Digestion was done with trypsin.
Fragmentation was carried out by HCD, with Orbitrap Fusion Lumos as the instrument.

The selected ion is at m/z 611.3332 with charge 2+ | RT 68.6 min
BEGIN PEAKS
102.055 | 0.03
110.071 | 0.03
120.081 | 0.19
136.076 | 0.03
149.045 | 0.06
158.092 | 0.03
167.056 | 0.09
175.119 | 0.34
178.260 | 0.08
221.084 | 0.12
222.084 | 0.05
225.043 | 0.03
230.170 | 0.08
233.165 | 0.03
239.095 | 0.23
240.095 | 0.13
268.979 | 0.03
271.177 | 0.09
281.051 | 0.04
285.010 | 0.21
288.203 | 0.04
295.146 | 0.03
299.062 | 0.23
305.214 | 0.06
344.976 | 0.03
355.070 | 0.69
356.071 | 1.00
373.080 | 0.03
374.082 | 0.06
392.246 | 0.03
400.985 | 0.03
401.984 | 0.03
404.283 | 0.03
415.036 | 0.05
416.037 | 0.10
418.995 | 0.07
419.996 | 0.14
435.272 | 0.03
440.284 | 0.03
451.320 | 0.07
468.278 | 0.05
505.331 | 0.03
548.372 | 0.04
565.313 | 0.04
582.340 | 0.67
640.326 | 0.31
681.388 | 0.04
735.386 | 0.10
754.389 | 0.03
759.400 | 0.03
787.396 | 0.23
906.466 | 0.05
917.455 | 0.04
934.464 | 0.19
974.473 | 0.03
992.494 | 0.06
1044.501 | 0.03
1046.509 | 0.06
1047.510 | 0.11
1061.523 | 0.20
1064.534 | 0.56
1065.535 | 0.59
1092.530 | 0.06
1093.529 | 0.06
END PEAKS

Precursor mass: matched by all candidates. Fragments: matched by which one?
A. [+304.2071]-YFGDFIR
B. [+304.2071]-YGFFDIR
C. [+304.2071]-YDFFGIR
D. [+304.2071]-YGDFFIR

The answer is D, [+304.2071]-YGDFFIR. The b and y ion matches total 7 for A, 5 for B, 5 for C and 9 for D.

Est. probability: 99%
Identified fragments: [(582.340, "y4"), (175.119, "y1"), (640.326, "b3"), (787.396, "b4"), (120.081, "imm(F)"), (934.464, "b5"), (271.177, "y2-17"), (305.214, "cleaved tag"), (906.466, "a5"), (468.278, "b1"), (565.313, "y4-17"), (288.203, "y2"), (136.076, "imm(Y)"), (435.272, "y3"), (754.389, "y6"), (158.092, "y1-17"), (759.400, "a4"), (440.284, "a1")]